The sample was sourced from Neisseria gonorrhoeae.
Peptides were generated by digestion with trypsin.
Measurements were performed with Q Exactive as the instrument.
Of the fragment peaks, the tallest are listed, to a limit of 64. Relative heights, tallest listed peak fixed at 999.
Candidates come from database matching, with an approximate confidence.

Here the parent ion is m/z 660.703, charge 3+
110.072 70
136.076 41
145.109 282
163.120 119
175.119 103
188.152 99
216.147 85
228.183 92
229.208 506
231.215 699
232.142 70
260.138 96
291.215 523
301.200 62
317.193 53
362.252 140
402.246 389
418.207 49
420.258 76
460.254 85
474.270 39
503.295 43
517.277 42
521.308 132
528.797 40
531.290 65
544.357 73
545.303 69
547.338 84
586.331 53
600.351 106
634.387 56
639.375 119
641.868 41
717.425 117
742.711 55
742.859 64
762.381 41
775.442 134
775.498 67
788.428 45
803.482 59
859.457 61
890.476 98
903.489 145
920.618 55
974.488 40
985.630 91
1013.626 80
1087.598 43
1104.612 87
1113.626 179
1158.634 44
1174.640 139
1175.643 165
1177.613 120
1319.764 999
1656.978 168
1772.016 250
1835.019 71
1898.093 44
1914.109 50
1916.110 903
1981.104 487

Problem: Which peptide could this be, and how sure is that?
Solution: [+144.1021]-N[+0.9840]GTIK[+144.1021]PLGEM[+15.9949]LTEK[+144.1021] (confidence 99%)

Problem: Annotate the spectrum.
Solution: 145.109 whole tag; 232.142 a1; 260.138 b1; 291.215 y1; 402.246 b5^2+; 418.207 b3; 420.258 y2; 503.295 y3-H2O; 521.308 y3; 531.290 b4; 600.351 b9^2+; 634.387 y4; 639.375 parent-CH4SO^3+; 717.425 y5-CH4SO; 775.498 a5; 803.482 b5; 903.489 y7-CH4SO; 985.630 a7; 1013.626 b7; 1113.626 y9-CH4SO; 1177.613 y9; 1656.978 y13-CH4SO

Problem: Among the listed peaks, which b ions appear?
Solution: b1, b3, b4, b5, b7 and b9.

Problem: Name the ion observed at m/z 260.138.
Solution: The identity of the m/z 260.138 peak is b1: the first residue (N), charge 1+.